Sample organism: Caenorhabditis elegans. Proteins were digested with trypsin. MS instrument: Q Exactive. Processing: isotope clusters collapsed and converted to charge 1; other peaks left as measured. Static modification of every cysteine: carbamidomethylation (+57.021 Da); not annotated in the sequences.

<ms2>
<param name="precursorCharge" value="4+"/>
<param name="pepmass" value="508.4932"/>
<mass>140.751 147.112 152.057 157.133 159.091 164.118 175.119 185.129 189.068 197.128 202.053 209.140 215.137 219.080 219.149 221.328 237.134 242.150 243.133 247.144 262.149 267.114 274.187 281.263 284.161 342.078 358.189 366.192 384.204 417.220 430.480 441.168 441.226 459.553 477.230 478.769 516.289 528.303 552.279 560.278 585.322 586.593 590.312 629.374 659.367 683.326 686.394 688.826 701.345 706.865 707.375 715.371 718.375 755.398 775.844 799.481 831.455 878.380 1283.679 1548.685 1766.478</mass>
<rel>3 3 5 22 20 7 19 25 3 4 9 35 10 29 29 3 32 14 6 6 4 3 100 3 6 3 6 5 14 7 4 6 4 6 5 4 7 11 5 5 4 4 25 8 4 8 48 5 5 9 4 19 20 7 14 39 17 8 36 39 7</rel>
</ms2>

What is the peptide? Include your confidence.
HVFVGDDEGRVHMYDVR
Estimated confidence: 0.99

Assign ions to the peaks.
175.119 [y_1]; 209.140 [a_2]; 237.134 [b_2]; 274.187 [y_2]; 366.192 [b_3-H2O]; 384.204 [b_3]; 459.553 [y_11+++]; 552.279 [y_4]; 586.593 [b_15+++]; 683.326 [y_5]; 688.826 [y_11++]; 1548.685 [y_13]